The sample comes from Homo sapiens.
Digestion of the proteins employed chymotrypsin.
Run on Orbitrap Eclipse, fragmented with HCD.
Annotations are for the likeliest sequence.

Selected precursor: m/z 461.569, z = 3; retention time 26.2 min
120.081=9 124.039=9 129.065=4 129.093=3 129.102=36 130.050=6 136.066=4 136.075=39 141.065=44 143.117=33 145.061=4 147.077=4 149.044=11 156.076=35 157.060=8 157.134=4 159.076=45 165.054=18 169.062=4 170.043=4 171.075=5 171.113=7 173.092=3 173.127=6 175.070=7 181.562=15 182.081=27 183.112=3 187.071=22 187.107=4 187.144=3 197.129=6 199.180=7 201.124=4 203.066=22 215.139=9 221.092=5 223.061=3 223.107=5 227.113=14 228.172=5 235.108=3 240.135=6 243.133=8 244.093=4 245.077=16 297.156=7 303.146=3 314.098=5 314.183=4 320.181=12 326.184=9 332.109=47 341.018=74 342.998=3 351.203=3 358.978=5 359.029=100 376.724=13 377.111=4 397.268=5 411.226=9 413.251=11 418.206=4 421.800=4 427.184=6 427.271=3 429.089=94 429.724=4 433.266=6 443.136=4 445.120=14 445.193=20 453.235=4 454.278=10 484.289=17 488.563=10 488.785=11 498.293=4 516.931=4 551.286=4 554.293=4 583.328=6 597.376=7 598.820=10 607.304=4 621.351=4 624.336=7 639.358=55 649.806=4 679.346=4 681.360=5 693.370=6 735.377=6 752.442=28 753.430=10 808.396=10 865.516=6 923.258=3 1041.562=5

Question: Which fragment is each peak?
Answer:
ion	m/z
y1	156.08
y2	227.11
y3	326.18
y4	454.28
y6	639.36
y6(2+)	320.18
y7	752.44
y7(2+)	376.72
y8	865.52
y8(2+)	433.27
y11(2+)	598.82
b2	187.07
y9-H2O(2+)	488.79
b2-H2O	169.06
a2	159.08
internal ESD-H2O	314.10
internal GQK	314.18
internal ESD	332.11
internal GQKV	413.25
internal SDEL	445.19

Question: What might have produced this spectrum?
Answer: GESDELIGQKVAH, probability 0.99

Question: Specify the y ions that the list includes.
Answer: y1, y2, y3, y4, y6, y7, y8 and y11.

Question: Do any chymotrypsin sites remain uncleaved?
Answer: 1, located after L6.

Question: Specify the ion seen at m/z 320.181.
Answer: The ion y6(2+) accounts for m/z 320.181: the last 6 residues (GQKVAH), charge 2+.

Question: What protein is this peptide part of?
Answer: Triosephosphate isomerase (TPI1, P60174), residues 104 to 116.